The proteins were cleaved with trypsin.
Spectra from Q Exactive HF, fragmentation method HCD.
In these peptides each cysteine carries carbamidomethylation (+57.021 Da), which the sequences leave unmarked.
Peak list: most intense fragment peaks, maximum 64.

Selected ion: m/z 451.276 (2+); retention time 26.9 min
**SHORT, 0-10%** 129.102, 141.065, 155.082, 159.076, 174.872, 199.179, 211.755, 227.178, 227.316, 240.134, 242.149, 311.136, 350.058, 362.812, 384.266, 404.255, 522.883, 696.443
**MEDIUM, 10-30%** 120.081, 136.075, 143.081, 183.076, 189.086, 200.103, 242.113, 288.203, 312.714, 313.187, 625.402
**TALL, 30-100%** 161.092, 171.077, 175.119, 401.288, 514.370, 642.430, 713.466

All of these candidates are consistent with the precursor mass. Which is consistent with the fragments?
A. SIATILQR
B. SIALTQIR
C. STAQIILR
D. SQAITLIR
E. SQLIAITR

Option C.

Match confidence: very high, 99%
Ion assignments: [(161.092, "a2"), (171.077, "b2-H2O"), (175.119, "y1"), (189.086, "b2"), (200.103, "internal-AQ"), (242.113, "b3-H2O"), (242.149, "internal-QI"), (288.203, "y2"), (313.187, "internal-AQI"), (401.288, "y3"), (514.370, "y4"), (625.402, "y5-NH3"), (642.430, "y5"), (696.443, "y6-NH3"), (713.466, "y6")]